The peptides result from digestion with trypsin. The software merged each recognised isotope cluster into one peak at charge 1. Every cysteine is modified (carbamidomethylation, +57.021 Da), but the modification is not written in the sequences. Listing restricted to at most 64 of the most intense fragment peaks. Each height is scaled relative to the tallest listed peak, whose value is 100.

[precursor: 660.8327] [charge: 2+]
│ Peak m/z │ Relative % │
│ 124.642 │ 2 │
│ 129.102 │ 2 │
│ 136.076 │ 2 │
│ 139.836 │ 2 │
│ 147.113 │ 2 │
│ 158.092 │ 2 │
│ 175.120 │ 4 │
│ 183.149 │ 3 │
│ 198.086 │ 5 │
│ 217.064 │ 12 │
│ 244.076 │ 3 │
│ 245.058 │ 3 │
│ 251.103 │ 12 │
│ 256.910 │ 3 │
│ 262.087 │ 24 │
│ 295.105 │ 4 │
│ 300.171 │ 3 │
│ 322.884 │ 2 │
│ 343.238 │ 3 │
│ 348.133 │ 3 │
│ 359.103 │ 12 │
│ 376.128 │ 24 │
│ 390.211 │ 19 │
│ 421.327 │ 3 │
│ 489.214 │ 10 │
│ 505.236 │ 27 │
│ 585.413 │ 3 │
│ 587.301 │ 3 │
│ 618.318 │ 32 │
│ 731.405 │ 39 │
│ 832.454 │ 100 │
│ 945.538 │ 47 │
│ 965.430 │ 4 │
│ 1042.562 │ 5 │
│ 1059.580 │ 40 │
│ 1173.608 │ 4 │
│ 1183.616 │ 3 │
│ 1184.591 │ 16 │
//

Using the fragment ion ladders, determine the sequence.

A neutral mass of 1319.651 Da follows from the precursor at m/z 660.8327 with charge 2+.

y ladder (C-terminus first), start = water + proton (19.018):
y1 175.120: +156.102 = R
y3 390.211: +215.091 = a mass that would fit N + T, or Q + S
y4 505.236: +115.025 = D
y5 618.318: +113.082 = L/I
y6 731.405: +113.087 = L/I
y7 832.454: +101.049 = T
y8 945.538: +113.084 = L/I
y9 1059.580: +114.042 = N
Last y ion to MH+: 261.08 = a mass that would fit C(+57.02) + T, or M(+15.99) + N

Here is the b series, read from the N-terminus and starting from a proton (1.007):
b2 262.087: +261.080 = a mass that would fit C(+57.02) + T, or M(+15.99) + N
b3 376.128: +114.041 = N
b4 489.214: +113.086 = L/I

Combined: [261.080]NLTLLD[215.091]R. These steps give only the mass of each gap. I and L are not distinguished.

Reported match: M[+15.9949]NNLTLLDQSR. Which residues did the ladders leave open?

The gap of 261.080 is M[+15.9949]N, calculated 261.078.
The gap of 215.091 is QS, calculated 215.091.
Whole peptide: calculated 1319.650 Da, measured 1319.651.

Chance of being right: 99%
Marked peaks: y1-NH3 158.092, y1 175.120, b2-CH4SO 198.086, b2-H2O 244.076, b2-NH3 245.058, b2 262.087, a3 348.133, b3-NH3 359.103, b3 376.128, y3 390.211, b4 489.214, y4 505.236, y5 618.318, y6 731.405, y7 832.454, y8 945.538, y9-NH3 1042.562, y9 1059.580